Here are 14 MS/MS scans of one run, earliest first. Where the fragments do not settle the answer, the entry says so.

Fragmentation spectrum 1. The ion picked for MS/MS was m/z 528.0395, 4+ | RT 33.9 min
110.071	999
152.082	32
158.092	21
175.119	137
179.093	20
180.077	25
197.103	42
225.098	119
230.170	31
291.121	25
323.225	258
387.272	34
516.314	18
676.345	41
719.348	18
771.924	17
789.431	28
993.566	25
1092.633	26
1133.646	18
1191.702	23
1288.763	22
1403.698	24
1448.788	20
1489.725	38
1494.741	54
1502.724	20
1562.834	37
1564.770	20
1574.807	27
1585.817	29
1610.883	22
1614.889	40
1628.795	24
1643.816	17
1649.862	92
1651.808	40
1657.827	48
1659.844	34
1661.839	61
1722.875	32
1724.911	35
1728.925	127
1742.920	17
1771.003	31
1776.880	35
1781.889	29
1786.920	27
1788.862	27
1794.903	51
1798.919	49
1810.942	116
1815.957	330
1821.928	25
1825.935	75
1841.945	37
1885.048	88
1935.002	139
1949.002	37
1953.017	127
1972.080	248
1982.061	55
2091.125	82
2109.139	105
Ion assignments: 110.071 is immonium H; 158.092 is y1-NH3+; 175.119 is y1+; 719.348 is b6+; 993.566 is y6+; 1092.633 is y7+; 1191.702 is y8+; 1972.080 is y15+; 2109.139 is precursor+
Rank 1: HPQVQEAQVVGVK[TMTpro]DDR
Probability correct: 75%
Competing matches: another sequence or form 25%

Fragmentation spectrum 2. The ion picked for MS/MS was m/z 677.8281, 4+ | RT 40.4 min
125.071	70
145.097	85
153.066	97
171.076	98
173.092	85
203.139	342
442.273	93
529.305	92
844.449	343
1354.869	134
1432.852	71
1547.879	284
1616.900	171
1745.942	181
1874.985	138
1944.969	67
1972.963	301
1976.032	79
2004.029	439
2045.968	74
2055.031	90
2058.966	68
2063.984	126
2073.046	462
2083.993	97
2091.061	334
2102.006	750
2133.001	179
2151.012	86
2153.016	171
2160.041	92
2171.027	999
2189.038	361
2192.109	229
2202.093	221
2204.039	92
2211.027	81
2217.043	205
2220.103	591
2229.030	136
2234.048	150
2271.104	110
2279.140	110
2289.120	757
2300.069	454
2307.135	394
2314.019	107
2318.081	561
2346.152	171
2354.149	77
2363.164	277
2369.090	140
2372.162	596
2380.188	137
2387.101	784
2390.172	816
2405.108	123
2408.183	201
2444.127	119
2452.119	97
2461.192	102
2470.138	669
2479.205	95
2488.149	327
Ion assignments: 145.097 is int(TA-CO); 173.092 is int(TA); 203.139 is y2+; 442.273 is b1+; 529.305 is b2+; 844.449 is b5+; 1432.852 is b7+; 1547.879 is b8+; 1616.900 is b9-H3PO4+; 1745.942 is b10-H3PO4+; 1874.985 is b11-H3PO4+; 1944.969 is a11+; 1972.963 is b11+; 2004.029 is b12-H3PO4+; 2083.993 is b12-H2O+; 2091.061 is b13-H3PO4+; 2102.006 is b12+; 2171.027 is b13-H2O+; 2189.038 is b13+; 2220.103 is b14-H3PO4+; 2300.069 is b14-H2O+; 2307.135 is b15-H3PO4+; 2318.081 is b14+; 2387.101 is b15-H2O+; 2405.108 is b15+; 2408.183 is b16-H3PO4+; 2479.205 is b17-H3PO4+; 2488.149 is b16-H2O+
Rank 1: [TMTpro]-HSVTDK[TMTpro]RDS[Phospho]EEESESTAL
Probability correct: 75%
Competing matches: [TMTpro]-HSVTDK[TMTpro]RDSEEES[Phospho]ESTAL 15%

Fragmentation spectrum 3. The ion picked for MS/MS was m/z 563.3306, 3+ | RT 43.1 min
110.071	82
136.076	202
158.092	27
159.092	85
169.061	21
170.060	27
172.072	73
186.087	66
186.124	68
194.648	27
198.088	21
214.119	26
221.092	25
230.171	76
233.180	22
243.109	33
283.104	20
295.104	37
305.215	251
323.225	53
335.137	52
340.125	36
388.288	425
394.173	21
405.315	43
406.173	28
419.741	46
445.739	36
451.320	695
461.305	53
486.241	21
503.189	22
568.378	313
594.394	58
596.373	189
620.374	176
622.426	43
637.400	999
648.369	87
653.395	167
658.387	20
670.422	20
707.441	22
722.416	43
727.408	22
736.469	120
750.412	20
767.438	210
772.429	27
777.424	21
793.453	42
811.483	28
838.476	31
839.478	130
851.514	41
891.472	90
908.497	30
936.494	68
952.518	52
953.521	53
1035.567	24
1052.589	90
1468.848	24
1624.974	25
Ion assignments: 136.076 is immonium Y; 158.092 is int(NA-CO); 159.092 is immonium W; 172.072 is int(GN); 186.087 is int(NA); 186.124 is int(NV-CO); 214.119 is int(NV); 221.092 is int(YG); 243.109 is int(GNA); 305.215 is whole tag; 335.137 is int(YGN); 405.315 is a1+; 406.173 is int(YGNA); 419.741 is b5++; 451.320 is y1+; 568.378 is a2+; 596.373 is b2+; 620.374 is y2-NH3+; 637.400 is y2+; 653.395 is b3+; 736.469 is y3+; 750.412 is b4-NH3+; 767.438 is b4+; 838.476 is b5+; 952.518 is b6+; 953.521 is b6+ isotope
Rank 1: K[TMTpro]YGNANVWK[TMTpro]
Probability correct: 90%

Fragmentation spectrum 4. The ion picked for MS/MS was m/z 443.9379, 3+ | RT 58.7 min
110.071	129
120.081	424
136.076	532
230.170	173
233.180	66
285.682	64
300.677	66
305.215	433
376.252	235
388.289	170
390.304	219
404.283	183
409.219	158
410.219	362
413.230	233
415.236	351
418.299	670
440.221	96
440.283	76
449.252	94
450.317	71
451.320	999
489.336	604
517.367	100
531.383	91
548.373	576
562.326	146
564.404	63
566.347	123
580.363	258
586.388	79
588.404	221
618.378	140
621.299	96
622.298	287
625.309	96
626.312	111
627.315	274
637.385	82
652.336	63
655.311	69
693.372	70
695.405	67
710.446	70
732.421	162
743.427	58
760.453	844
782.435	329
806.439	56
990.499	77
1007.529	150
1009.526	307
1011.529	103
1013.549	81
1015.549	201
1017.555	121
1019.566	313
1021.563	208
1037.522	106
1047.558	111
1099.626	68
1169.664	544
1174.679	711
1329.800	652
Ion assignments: 305.215 is whole tag; 390.304 is a1+; 418.299 is b1+; 451.320 is y1+; 531.383 is b2+; 548.373 is y2+; 588.404 is b3+; 782.435 is b5+; 1329.800 is precursor+
Rank 1: [TMTpro]-ILGGDPK[TMTpro] with a sodium ion in place of a proton (+21.982 Da); the site is not settled
Probability correct: 90%

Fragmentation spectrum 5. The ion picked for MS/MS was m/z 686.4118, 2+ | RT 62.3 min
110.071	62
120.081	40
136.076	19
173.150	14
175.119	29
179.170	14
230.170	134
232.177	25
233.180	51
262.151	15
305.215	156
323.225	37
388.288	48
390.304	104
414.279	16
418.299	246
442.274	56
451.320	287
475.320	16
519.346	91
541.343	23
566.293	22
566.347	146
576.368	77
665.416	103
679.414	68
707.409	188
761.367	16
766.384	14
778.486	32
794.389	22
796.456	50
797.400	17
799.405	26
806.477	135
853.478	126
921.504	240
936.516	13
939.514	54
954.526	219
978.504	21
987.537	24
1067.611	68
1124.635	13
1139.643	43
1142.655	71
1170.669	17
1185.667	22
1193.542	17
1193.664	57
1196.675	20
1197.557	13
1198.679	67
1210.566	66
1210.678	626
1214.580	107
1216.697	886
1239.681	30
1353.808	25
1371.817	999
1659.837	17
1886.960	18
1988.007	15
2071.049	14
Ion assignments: 305.215 is whole tag; 390.304 is a1+; 418.299 is b1+; 451.320 is y1+; 519.346 is b2+; 566.347 is y2+; 576.368 is b3+; 665.416 is y3+; 679.414 is a4+; 707.409 is b4+; 778.486 is a5+; 796.456 is y4+; 806.477 is b5+; 853.478 is y5+; 921.504 is b6+; 936.516 is y6-H2O+; 954.526 is y6+; 1371.817 is precursor+
Rank 1: [TMTpro]-LTGMVDK[TMTpro]
Probability correct: 99%

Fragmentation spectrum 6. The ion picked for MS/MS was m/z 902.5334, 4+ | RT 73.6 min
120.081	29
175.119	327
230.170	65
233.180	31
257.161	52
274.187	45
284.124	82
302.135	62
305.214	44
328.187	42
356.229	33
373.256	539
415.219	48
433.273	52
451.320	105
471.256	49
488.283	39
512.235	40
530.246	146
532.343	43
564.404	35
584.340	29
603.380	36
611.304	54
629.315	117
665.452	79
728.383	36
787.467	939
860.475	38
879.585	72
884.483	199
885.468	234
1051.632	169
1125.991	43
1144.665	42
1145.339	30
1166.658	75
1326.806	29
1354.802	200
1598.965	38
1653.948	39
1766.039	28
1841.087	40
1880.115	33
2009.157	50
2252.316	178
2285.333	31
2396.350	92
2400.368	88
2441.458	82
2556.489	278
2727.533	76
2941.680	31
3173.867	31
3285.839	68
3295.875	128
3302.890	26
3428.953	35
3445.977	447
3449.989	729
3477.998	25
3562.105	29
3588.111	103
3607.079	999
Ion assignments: 305.214 is whole tag; 433.273 is b1+; 451.320 is y1+; 532.343 is b2+; 564.404 is y2+; 603.380 is b3+; 665.452 is y3+; 879.585 is y5+; 1051.632 is y7+; 1166.658 is y8+; 1326.806 is a7+; 1354.802 is b7+; 1598.965 is y9+; 1653.948 is b10+; 1841.087 is y11+; 1880.115 is b12+; 2009.157 is b13+; 2441.458 is b14+; 2556.489 is b15+
Rank 1: [TMTpro]-QVASMTK[TMTpro]PTTIIEK[TMTpro]N[Deamidated]GDTITIK[TMTpro]
Probability correct: 99%

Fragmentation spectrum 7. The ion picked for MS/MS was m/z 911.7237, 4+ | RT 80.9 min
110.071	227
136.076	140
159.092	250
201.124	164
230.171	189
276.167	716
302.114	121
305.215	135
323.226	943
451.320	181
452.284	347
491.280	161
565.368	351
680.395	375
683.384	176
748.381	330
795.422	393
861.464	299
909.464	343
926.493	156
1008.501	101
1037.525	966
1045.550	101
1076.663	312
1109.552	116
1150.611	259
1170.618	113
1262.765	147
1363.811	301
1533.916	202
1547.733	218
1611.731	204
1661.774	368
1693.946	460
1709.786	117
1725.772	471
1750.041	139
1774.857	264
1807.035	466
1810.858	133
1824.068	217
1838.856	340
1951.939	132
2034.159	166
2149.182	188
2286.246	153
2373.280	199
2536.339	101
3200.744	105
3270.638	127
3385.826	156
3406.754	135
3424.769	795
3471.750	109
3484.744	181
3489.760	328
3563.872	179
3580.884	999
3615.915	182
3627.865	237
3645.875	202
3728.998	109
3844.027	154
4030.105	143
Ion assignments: 110.071 is immonium H; 136.076 is immonium Y; 305.215 is whole tag; 491.280 is b2+; 748.381 is b4+; 861.464 is b5+; 1008.501 is b6+; 1045.550 is b7-CH4SO+; 1109.552 is b7+; 1547.733 is b11-CH4SO+; 1611.731 is b11+; 1661.774 is b12-CH4SO+; 1725.772 is b12+; 1774.857 is b13-CH4SO+; 1810.858 is a13+; 1838.856 is b13+; 1951.939 is b14+
Rank 1: [TMTpro]-ADQELM[Oxidation]TYSHDNIIC[Carbamidomethyl]GITSVSFSK[TMTpro]SGR selected as M+3
Probability correct: 70%
Competing matches: another sequence or form 30%

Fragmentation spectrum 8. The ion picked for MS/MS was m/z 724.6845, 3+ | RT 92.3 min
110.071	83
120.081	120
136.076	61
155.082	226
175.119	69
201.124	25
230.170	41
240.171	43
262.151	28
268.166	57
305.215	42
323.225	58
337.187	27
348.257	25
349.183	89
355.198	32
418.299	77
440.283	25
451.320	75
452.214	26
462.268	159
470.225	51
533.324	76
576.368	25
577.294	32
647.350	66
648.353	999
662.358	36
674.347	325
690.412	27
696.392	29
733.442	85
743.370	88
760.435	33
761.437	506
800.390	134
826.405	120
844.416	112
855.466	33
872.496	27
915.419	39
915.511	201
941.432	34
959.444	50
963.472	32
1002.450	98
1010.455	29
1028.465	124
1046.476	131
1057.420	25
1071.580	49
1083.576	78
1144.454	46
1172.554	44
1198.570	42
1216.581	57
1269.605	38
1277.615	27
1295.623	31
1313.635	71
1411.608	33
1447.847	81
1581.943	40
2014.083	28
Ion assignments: 155.082 is int(PG); 175.119 is y1+; 201.124 is int(LS); 262.151 is y2+; 268.166 is int(IPG); 305.215 is whole tag; 349.183 is y3+; 355.198 is int(PGLS); 418.299 is b1+; 462.268 is y4+; 470.225 is int(PGLSD); 533.324 is b2+; 577.294 is y5+; 648.353 is b3+; 674.347 is y6+; 733.442 is a4+; 743.370 is y7-H3PO4+; 761.437 is b4+; 844.416 is y8-H3PO4+; 915.511 is b6+; 959.444 is y9-H3PO4+; 1046.476 is y10-H3PO4+; 1057.420 is y9+; 1144.454 is y10+; 1216.581 is y12-H3PO4+; 1313.635 is y13-H3PO4+; 1411.608 is y13+
Rank 1: [TMTpro]-IDDIPGLSDTS[Phospho]PDLSSR
Probability correct: 95%

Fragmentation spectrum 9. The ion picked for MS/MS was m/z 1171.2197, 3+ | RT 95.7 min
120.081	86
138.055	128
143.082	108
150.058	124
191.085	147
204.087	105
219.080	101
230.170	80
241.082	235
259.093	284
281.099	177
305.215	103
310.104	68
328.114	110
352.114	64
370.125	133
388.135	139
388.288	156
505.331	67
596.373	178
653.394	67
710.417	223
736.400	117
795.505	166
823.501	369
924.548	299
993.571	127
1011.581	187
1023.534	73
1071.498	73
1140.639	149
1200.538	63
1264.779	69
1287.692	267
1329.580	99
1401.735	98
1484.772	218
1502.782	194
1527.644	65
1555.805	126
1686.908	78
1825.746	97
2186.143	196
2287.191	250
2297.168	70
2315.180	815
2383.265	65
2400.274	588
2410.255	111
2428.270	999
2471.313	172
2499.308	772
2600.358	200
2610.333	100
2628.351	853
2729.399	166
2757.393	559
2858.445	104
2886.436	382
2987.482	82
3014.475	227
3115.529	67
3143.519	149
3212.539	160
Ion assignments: 120.081 is immonium F; 150.058 is y1+; 191.085 is int(SM-CO); 219.080 is int(SM); 241.082 is int(EE-H2O); 259.093 is int(EE); 281.099 is y2+; 305.215 is whole tag; 370.125 is int(EEE-H2O); 388.135 is int(EEE); 596.373 is b2+; 653.394 is b3+; 710.417 is b4+; 795.505 is a5+; 823.501 is b5+; 924.548 is b6+; 993.571 is b7-H2O+; 1011.581 is b7+; 1140.639 is b8-H2O+; 1287.692 is b9+; 1401.735 is b10+; 1484.772 is b11-H2O+; 1502.782 is b11+; 1555.805 is b12-H2O+; 1686.908 is b13+; 1825.746 is y15+; 2186.143 is b17+; 2287.191 is a18+; 2297.168 is b18-H2O+; 2315.180 is b18+; 2400.274 is a19+; 2410.255 is b19-H2O+; 2428.270 is b19+; 2471.313 is a20+; 2499.308 is b20+; 2600.358 is a21+; 2610.333 is b21-H2O+; 2628.351 is b21+; 2729.399 is a22+; 2757.393 is b22+; 2858.445 is a23+; 2886.436 is b23+
Rank 1: K[TMTpro]YGGITSFENTAIEVDREIAEEEEESMM
Probability correct: 99%

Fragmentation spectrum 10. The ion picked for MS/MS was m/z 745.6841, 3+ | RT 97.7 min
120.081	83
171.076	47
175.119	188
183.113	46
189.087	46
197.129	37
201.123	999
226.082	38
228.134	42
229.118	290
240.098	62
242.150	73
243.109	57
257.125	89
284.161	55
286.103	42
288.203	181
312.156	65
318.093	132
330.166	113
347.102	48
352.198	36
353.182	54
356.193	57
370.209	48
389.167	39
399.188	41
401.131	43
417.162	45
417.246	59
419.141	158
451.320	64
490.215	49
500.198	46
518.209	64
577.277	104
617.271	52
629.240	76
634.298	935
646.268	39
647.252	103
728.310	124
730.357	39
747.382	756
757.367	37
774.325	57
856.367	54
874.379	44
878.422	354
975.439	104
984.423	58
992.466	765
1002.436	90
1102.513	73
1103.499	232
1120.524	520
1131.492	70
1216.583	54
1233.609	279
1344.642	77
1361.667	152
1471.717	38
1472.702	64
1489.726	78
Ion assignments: 171.076 is int(TS-H2O); 175.119 is y1+; 189.087 is int(TS); 201.123 is a2+; 228.134 is int(VQ); 229.118 is b2+; 242.150 is int(QL); 243.109 is int(QN); 257.125 is int(QQ); 288.203 is y2+; 312.156 is b3-H2O+; 318.093 is int(SDD); 330.166 is b3+; 347.102 is int(GC[Carbamidomethyl]E); 356.193 is int(VQQ); 370.209 is int(QQL); 399.188 is b4-H2O+; 417.162 is int(SDDV); 417.246 is y3+; 419.141 is int(TSDD); 577.277 is y4+; 617.271 is y5-NH3+; 629.240 is b6-H2O+; 634.298 is y5+; 647.252 is b6+; 728.310 is b7-H2O+; 730.357 is y6-NH3+; 747.382 is y6+; 856.367 is b8-H2O+; 874.379 is b8+; 878.422 is y7+; 975.439 is y8-NH3+; 984.423 is b9-H2O+; 992.466 is y8+; 1002.436 is b9+; 1102.513 is y9-H2O+; 1103.499 is y9-NH3+; 1120.524 is y9+; 1216.583 is y10-NH3+; 1233.609 is y10+; 1344.642 is y11-NH3+; 1361.667 is y11+; 1471.717 is y12-H2O+; 1472.702 is y12-NH3+; 1489.726 is y12+
Rank 1: DLTSDDVQQLQNMLGC[Carbamidomethyl]ELR
Probability correct: 99%

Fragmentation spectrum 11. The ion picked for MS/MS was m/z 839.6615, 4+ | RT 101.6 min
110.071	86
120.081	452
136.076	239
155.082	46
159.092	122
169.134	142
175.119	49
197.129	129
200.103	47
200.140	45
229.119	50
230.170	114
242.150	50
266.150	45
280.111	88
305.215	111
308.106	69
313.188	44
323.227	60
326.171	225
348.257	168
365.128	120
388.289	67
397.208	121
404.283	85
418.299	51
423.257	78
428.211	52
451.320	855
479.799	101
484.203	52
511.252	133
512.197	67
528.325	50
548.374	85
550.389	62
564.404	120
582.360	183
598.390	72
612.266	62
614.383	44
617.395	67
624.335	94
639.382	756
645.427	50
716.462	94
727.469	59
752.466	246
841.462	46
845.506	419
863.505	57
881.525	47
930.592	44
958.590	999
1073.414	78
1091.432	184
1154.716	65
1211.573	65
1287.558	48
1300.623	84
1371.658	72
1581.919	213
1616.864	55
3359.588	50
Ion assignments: 120.081 is immonium F; 136.076 is immonium Y; 280.111 is a2+; 305.215 is whole tag; 308.106 is b2+; 313.188 is int(AIQ); 365.128 is b3+; 451.320 is y1+; 484.203 is a4+; 512.197 is b4+; 582.360 is y2+; 639.382 is y3+; 752.466 is y4+; 863.505 is y5-NH3+
Rank 1: C[Carbamidomethyl]FGFVSYDNPVSAQAAIQAMNGFQIGMK[TMTpro]
Probability correct: 90%

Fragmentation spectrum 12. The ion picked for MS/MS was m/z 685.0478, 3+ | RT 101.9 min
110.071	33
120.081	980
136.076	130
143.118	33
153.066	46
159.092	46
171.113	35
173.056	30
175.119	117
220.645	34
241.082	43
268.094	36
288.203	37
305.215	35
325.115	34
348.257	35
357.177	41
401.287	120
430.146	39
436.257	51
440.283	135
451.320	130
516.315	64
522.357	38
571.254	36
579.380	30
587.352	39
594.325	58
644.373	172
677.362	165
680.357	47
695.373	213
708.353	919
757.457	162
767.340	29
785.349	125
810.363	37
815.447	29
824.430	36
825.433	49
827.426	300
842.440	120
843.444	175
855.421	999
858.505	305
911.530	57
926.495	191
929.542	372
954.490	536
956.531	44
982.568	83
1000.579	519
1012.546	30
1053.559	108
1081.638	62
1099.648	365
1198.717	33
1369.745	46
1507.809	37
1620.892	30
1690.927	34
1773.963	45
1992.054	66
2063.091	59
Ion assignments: 120.081 is immonium F; 136.076 is immonium Y; 143.118 is int(VA-CO); 171.113 is int(VA); 175.119 is y1+; 288.203 is y2+; 305.215 is whole tag; 357.177 is int(LQD); 401.287 is y3+; 516.315 is y4+; 644.373 is y5+; 680.357 is a3+; 708.353 is b3+; 757.457 is y6+; 827.426 is a4+; 855.421 is b4+; 858.505 is y7+; 911.530 is y8-H2O+; 926.495 is a5+; 929.542 is y8+; 954.490 is b5+; 982.568 is y9-H2O+; 1000.579 is y9+; 1053.559 is b6+; 1081.638 is y10-H2O+; 1099.648 is y10+; 1198.717 is y11+
Rank 1: [TMTpro]-Q[Ammonia-loss]EYFVVAATLQDIIR
Probability correct: 70%
Competing matches: another sequence or form 30%

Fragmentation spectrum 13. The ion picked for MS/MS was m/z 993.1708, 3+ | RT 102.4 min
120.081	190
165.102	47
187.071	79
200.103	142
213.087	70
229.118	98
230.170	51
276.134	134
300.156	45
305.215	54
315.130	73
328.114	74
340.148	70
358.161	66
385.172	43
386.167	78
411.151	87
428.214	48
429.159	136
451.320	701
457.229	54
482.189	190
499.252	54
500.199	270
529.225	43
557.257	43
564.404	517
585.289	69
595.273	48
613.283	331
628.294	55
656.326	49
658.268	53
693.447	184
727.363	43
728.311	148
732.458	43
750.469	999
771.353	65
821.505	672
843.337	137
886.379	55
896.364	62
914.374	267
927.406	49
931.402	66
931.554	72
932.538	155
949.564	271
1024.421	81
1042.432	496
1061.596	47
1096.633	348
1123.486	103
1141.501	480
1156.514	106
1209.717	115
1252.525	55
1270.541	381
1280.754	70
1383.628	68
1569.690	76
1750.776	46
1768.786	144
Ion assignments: 120.081 is immonium F; 187.071 is int(DA); 200.103 is int(AQ); 213.087 is b2+; 229.118 is int(ID); 276.134 is int(FQ); 300.156 is int(AID); 305.215 is whole tag; 315.130 is int(DAQ); 328.114 is b3+; 340.148 is int(ELD-H2O); 358.161 is int(ELD); 385.172 is int(PDTA); 386.167 is int(DAQA); 411.151 is b4-H2O+; 428.214 is int(AQVE); 429.159 is b4+; 451.320 is y1+; 457.229 is int(VELD); 482.189 is b5-H2O+; 500.199 is b5+; 564.404 is y2+; 585.289 is a6+; 595.273 is b6-H2O+; 613.283 is b6+; 693.447 is y3+; 728.311 is b7+; 732.458 is y4-H2O+; 750.469 is y4+; 821.505 is y5+; 843.337 is b8+; 886.379 is a9+; 896.364 is b9-H2O+; 914.374 is b9+; 931.554 is y6-H2O+; 932.538 is y6-NH3+; 949.564 is y6+; 1024.421 is b10-H2O+; 1042.432 is b10+; 1096.633 is y7+; 1123.486 is b11-H2O+; 1141.501 is b11+; 1209.717 is y8+; 1252.525 is b12-H2O+; 1270.541 is b12+; 1280.754 is y9+; 1383.628 is b13+; 1569.690 is b15+; 1750.776 is b17-H2O+; 1768.786 is b17+
Rank 1: DPDTAIDDAQVELDAQALFQAGELK[TMTpro]
Probability correct: 99%

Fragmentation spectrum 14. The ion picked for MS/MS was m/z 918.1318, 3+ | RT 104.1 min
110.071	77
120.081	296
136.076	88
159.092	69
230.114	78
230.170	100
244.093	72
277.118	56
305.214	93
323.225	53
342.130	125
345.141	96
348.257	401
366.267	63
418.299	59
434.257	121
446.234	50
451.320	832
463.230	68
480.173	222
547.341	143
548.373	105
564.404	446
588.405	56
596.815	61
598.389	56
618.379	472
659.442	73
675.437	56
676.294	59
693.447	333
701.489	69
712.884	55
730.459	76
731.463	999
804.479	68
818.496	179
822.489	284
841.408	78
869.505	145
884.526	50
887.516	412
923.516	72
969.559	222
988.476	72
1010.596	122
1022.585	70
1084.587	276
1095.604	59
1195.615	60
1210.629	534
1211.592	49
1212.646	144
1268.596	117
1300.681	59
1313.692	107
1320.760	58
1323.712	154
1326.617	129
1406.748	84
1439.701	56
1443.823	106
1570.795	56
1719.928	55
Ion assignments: 120.081 is immonium F; 230.114 is int(TQ); 244.093 is int(QD); 277.118 is int(FE); 305.214 is whole tag; 342.130 is int(PED); 345.141 is int(TQD); 434.257 is b1+; 451.320 is y1+; 547.341 is b2+; 564.404 is y2+; 618.379 is b3+; 675.437 is y3-H2O+; 693.447 is y3+; 731.463 is b4+; 804.479 is y4-H2O+; 818.496 is b5+; 822.489 is y4+; 887.516 is b6-H3PO4+; 969.559 is y5+; 1084.587 is y6+; 1195.615 is y7-NH3+; 1211.592 is b8+; 1212.646 is y7+; 1313.692 is y8+; 1326.617 is b9+; 1439.701 is b10+
Rank 1: [TMTpro]-ELALSS[Phospho]PEDLTQDFEELK[TMTpro]
Probability correct: 98%

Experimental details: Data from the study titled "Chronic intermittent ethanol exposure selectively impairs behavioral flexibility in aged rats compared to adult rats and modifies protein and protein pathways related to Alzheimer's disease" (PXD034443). The sample material stems from Rattus norvegicus. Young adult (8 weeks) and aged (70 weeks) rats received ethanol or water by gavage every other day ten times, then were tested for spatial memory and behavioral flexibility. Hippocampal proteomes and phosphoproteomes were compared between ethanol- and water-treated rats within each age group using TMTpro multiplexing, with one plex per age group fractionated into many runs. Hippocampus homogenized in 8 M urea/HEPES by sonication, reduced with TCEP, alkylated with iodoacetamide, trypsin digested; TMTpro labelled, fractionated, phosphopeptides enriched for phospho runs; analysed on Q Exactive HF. Experimental condition: material: hippocampus; time: young adult (8 weeks old at start); tmt mix: ethanol gavage and water gavage rats; fraction: 11. The enzyme used for digestion was trypsin. Spectrometer: Q Exactive HF.